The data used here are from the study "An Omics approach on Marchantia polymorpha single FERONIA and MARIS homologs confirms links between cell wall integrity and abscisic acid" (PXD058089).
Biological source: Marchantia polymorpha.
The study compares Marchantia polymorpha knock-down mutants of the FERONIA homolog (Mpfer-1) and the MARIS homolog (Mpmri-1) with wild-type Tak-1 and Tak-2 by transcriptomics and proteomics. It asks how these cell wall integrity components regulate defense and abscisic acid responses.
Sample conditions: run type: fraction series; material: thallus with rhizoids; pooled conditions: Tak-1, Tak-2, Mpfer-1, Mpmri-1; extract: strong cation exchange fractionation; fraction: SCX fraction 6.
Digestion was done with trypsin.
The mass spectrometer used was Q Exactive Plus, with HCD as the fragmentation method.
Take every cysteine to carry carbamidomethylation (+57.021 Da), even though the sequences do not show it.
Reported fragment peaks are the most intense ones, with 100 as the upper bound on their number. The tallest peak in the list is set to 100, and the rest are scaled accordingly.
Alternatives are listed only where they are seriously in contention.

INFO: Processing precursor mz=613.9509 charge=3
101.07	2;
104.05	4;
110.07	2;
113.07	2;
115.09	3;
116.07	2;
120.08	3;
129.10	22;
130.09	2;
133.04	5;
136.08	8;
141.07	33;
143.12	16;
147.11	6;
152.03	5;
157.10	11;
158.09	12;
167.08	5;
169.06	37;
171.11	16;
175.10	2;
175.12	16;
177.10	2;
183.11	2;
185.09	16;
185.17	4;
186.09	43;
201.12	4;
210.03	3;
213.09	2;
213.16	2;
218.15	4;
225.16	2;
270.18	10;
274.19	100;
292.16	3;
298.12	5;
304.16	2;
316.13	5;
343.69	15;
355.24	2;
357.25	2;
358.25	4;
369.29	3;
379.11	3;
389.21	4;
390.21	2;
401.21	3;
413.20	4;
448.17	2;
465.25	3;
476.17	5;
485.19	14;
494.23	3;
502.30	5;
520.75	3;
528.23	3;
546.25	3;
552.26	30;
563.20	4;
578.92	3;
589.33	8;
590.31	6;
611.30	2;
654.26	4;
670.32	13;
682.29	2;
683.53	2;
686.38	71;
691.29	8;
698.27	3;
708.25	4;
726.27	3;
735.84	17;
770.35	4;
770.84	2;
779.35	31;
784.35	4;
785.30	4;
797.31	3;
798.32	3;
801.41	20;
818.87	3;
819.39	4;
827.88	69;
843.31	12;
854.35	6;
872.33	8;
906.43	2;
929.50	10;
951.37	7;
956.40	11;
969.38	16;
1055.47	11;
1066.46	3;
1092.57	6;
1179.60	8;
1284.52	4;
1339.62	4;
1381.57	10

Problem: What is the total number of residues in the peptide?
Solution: It contains 16 residues.

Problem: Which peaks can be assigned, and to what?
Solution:
mz,ion
175.12,y1
274.19,y2
389.21,y3
502.30,y4
589.33,y5
686.38,y6
343.69,y6^2
801.41,y7
929.50,y8
465.25,y8^2
1092.57,y9
1179.60,y10
590.31,y10^2
1339.62,y11
670.32,y11^2
735.84,y12^2
779.35,y13^2
827.88,y14^2
552.26,y14^3
186.09,b2
770.35,y13-18^2
770.84,y13-17^2
818.87,y14-18^2
169.06,b2-17
158.09,a2
157.10,internal-PS-28
167.08,internal-PS-18
183.11,internal-SL-18
185.09,internal-PS
201.12,internal-SL
213.09,internal-DP
292.16,internal-YK
298.12,internal-PSM-18
316.13,internal-PSM
379.11,internal-SMC
413.20,internal-DPSL
494.23,internal-SYKD
563.20,internal-PSMCS
104.05,Imm-M
133.04,Imm-C(cam)
136.08,Imm-Y

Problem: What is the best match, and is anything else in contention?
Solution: ANPSMCSYKDPSLDVR [confident]